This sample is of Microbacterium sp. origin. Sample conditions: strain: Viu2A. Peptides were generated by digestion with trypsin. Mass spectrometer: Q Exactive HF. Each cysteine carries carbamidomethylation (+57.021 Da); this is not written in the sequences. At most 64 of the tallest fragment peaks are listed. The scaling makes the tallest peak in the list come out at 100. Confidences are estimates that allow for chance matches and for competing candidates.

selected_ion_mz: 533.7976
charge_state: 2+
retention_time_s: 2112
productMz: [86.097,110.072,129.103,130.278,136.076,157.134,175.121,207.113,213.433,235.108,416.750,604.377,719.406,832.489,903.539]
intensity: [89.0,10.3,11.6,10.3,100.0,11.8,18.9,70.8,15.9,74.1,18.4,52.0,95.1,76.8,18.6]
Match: YAIDSTKLR
Posterior probability: 99%
Modified residues: none; Calculated monoisotopic mass: 1065.5819 Da; Precursor mass error: -1.1 ppm; Cleavages seen: 5 of 8; Measured neutral mass: 1065.581 Da
Peak identities: 136.076 imm Y, 719.406 y6, 86.097 imm L/I, 832.489 y7, 235.108 b2, 207.113 a2, 604.377 y5, 175.121 y1, 903.539 y8, 416.750 y7^2+